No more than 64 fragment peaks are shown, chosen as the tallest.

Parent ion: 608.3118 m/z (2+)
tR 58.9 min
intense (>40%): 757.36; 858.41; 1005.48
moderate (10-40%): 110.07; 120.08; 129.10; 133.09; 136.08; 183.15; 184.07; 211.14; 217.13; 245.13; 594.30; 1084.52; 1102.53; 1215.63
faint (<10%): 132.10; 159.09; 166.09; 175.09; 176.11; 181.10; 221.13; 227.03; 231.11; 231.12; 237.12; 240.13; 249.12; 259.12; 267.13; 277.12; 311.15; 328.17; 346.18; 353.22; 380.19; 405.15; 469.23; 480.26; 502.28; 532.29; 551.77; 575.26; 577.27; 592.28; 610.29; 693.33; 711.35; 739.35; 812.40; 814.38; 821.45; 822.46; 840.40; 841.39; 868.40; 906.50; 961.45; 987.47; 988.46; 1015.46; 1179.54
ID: LPFTYNGRTF [0.99]
Elemental formula: C58H82N14O15; Calculated mass: 1214.6084 Da; Precursor mass error: +0.5 ppm; Bonds covered: 8 of 9; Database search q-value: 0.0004; Protein: Fibronectin (FN1, P02751); Position in protein: 362-371; Protein's organism: Homo sapiens; Stretches of unproven order: G7-R8
Fragment ions:
120.08	F immonium
136.08	Y immonium
166.09	y1
183.15	a2
211.14	b2
217.13	PF-CO internal
245.13	PF internal
249.12	y2-H2O
267.13	y2
328.17	PFT-H2O internal
346.18	PFT internal
480.26	y4
551.77	y9^2
577.27	y5-NH3
594.30	y5
739.35	y6-H2O
757.36	y6
840.40	y7-H2O
858.41	y7
987.47	y8-H2O
988.46	y8-NH3
1005.48	y8
1084.52	y9-H2O
1102.53	y9

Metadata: The origin of the sample is Homo sapiens. Was there a digestion step? No, the peptides were measured without protease treatment. Note that the instrument was orbitrap.